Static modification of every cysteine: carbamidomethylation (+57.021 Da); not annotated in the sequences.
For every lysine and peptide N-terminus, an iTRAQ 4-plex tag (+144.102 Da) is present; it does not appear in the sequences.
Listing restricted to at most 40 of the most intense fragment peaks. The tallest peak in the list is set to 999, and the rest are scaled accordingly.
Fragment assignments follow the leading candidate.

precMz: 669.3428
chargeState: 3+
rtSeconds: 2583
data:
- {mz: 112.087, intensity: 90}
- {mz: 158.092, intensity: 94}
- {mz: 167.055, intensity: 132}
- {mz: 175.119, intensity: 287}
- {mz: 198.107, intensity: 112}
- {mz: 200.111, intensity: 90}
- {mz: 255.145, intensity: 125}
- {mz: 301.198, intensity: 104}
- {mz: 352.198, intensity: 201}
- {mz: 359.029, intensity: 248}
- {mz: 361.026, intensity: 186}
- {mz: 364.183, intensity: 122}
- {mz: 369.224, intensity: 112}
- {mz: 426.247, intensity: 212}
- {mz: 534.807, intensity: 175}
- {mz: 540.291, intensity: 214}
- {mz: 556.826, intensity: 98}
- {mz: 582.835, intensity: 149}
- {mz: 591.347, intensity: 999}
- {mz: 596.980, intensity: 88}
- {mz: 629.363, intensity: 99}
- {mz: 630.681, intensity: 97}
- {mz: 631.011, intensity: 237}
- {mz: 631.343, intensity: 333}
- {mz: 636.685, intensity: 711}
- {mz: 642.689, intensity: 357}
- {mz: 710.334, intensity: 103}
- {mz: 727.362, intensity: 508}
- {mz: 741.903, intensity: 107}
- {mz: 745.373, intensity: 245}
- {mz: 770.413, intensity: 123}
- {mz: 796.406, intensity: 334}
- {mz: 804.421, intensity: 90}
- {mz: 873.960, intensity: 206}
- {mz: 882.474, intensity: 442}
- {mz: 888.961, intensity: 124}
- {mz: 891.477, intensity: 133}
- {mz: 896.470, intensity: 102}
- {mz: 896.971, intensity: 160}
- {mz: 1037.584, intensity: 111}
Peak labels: 175.119 (y1); 369.224 (y3); 426.247 (y4); 540.291 (y5); 796.406 (y7); 534.807 (y8^2); 591.347 (y9^2); 158.092 (y1-NH3); 255.145 (y2-NH3); 352.198 (y3-NH3); 582.835 (y9-NH3^2); 804.421 (y14-H3PO4^2); 727.362 (b6-H3PO4); 364.183 (b6-H3PO4^2); 556.826 (b8-H3PO4^2); 741.903 (b11-H3PO4^2); 770.413 (b12-H3PO4^2); 636.685 (parent-H3PO4^3); 112.087 (R-NH3 immonium)
Potential peptides:
  RGS(ph)QGDIKQQNGPPR (prob. 0.99)
PTMs: phosphorylation on S3 | Molecular formula: C74[13C]6H137N28[15N]2O28P | Error: -1.6 ppm | Bond coverage: 7 of 14 | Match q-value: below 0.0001 | Organism: Mus musculus | Precursor neutral mass: 2005.007 Da

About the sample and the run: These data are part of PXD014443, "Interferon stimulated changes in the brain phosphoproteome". The sample under study is from Mus musculus. The sample: material: primary astrocytes; extract: singly phosphorylated peptides; fraction: 2. Proteolysis: trypsin. Instrument of acquisition: Q Exactive.